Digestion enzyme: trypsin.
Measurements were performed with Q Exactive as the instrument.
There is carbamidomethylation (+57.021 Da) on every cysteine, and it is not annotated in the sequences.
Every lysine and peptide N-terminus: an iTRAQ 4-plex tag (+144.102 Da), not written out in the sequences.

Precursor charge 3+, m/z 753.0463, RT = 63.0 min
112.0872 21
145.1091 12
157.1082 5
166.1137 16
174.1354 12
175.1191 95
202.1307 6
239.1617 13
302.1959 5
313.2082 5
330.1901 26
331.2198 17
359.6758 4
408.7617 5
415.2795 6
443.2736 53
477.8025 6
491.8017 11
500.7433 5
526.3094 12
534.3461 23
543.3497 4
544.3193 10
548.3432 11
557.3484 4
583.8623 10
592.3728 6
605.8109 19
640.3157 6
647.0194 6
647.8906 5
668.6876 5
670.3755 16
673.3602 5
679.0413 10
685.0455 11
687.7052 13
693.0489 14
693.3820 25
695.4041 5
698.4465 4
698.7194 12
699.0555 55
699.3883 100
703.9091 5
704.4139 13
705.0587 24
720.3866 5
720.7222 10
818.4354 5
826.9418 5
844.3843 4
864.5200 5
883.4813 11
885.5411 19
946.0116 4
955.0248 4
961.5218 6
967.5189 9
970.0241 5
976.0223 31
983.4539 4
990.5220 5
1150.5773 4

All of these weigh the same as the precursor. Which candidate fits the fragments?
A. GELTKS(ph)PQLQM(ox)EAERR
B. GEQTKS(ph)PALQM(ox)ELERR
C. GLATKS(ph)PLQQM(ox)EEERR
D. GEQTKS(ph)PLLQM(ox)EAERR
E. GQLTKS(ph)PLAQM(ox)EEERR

E = GQLTKS(ph)PLAQM(ox)EEERR.

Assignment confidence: 99%
Matched peaks: {"immonium R-NH3": 112.0872, "cleaved tag": 145.1091, "y1-H2O": 157.1082, "y2^2": 166.1137, "a1": 174.1354, "y1": 175.1191, "b1": 202.1307, "a2": 302.1959, "y2-H2O": 313.2082, "b2": 330.1901, "y2": 331.2198, "y5^2": 359.6758, "b5^2": 408.7617, "a3": 415.2795, "b3": 443.2736, "b7-H3PO4^2": 491.8017, "b4-H2O": 526.3094, "b4": 544.3193, "b8-H3PO4^2": 548.3432, "b9-H3PO4^2": 583.8623, "b10-H3PO4^2": 647.8906, "p-H3PO4^3": 720.3866, "p-H3PO4^3 13C": 720.7222, "b6-H3PO4": 885.5411}